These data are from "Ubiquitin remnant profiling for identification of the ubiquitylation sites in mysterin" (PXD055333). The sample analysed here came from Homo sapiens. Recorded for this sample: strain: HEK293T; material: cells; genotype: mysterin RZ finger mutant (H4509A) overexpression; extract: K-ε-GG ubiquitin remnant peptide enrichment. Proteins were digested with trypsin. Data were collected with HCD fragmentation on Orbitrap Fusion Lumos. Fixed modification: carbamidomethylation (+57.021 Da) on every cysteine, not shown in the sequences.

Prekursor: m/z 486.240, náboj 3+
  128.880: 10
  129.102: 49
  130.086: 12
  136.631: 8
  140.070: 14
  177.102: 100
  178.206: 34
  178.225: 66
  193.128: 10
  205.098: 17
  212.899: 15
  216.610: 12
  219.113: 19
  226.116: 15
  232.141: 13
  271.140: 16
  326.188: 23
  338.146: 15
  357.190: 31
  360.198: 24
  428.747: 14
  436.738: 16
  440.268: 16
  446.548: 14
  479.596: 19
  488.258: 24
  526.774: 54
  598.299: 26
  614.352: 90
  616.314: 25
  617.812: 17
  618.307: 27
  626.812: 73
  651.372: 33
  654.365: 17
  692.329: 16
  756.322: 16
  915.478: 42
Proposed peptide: GFAEHGK[+114.0429]QQQGR (very high, 99%)
Molecular formula: C60H93N23O20; Theoretical neutral mass: 1455.6967 Da; Matched intensity: 43%; Bond coverage: 7 of 11; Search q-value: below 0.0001; From protein: Protein KHNYN (KHNYN, O15037); Protein's organism: Homo sapiens; Measured neutral mass: 1455.698 Da
Ions assigned:
  128.880: 10 <n/a>
  129.102: 49 <n/a>
  130.086: 12 <n/a>
  136.631: 8 <n/a>
  140.070: 14 <n/a>
  177.102: 100 <a2>
  178.206: 34 <n/a>
  178.225: 66 <n/a>
  193.128: 10 <n/a>
  205.098: 17 <b2>
  212.899: 15 <n/a>
  216.610: 12 <n/a>
  219.113: 19 <internal FA>
  226.116: 15 <n/a>
  232.141: 13 <y2>
  271.140: 16 <n/a>
  326.188: 23 <n/a>
  338.146: 15 <internal AEH>
  357.190: 31 <n/a>
  360.198: 24 <y3>
  428.747: 14 <n/a>
  436.738: 16 <n/a>
  440.268: 16 <n/a>
  446.548: 14 <n/a>
  479.596: 19 <n/a>
  488.258: 24 <y4>
  526.774: 54 <y8²⁺>
  598.299: 26 <n/a>
  614.352: 90 <n/a>
  616.314: 25 <y5>
  617.812: 17 <y10-H2O²⁺>
  618.307: 27 <y10-NH3²⁺>
  626.812: 73 <y10²⁺>
  651.372: 33 <n/a>
  654.365: 17 <n/a>
  692.329: 16 <n/a>
  756.322: 16 <n/a>
  915.478: 42 <y7>